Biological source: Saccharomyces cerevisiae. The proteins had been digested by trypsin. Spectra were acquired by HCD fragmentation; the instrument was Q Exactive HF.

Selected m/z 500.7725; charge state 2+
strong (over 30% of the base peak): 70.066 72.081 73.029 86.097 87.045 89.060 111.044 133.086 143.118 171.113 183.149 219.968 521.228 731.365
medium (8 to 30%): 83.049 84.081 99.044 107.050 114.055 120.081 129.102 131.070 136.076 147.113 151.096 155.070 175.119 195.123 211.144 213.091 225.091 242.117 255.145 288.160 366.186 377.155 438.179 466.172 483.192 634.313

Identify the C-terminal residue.
Arginine, i.e. R.

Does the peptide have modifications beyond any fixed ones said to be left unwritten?
Reportable modification: yes; carbamidomethylation on C7.

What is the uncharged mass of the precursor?
999.530 Da, from (m/z − 1.00728) × 2.

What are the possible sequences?
GIVPLWC(cam)R
Conf.: confident, 99%

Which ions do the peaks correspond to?
imm P at 70.066, imm V at 72.081, imm L/I at 86.097, a2 at 143.118, b2 at 171.113, y1 at 175.119, int PL-CO at 183.149, int PL at 211.144, y5^2+ at 366.186, y3 at 521.228, y4 at 634.313, y5 at 731.365

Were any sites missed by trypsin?
The peptide contains none.